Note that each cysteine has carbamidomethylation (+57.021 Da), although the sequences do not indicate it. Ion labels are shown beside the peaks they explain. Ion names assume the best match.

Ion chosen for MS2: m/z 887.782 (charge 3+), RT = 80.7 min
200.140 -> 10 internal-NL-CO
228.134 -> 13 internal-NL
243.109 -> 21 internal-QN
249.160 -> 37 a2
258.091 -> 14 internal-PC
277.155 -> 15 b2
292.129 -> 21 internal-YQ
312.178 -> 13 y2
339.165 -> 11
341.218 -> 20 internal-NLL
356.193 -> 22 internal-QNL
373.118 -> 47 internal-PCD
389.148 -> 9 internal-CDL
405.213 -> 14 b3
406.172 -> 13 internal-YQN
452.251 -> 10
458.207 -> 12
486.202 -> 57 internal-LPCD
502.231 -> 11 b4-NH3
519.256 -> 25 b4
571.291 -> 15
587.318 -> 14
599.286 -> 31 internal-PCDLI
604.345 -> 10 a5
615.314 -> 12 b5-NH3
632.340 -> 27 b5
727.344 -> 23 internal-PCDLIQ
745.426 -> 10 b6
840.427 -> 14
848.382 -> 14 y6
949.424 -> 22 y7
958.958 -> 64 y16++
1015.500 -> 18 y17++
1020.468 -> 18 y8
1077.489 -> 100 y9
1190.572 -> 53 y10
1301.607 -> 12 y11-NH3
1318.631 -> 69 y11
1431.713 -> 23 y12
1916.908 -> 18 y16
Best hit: IYQNLLPCDLIQLGATCQTFHR
Match probability: 0.99
Modified residues: only the fixed ones
Chemical formula: C117H185N33O34S2
Theoretical neutral mass: 2660.3203 Da
Intensity explained: 92%
Bond coverage: 13 of 21
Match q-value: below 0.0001
Protein: F-box domain containing membrane protein, putative (EHI_096400, C4LWF3)
Stretches of unproven order: I1-Y2, P7-L10, C17-F20, H21-R22

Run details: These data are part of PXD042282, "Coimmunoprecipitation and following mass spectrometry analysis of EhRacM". Origin (species): Entamoeba histolytica HM-1:IMSS. Experimental condition: strain: HM-1:IMSS; material: trophozoites; genotype: HA-EhRacM overexpression; treatment: DSP crosslinking; medium: BIS medium; extract: anti-HA co-immunoprecipitation eluate. Cleavage enzyme: trypsin. Spectrometer: Orbitrap Fusion Lumos.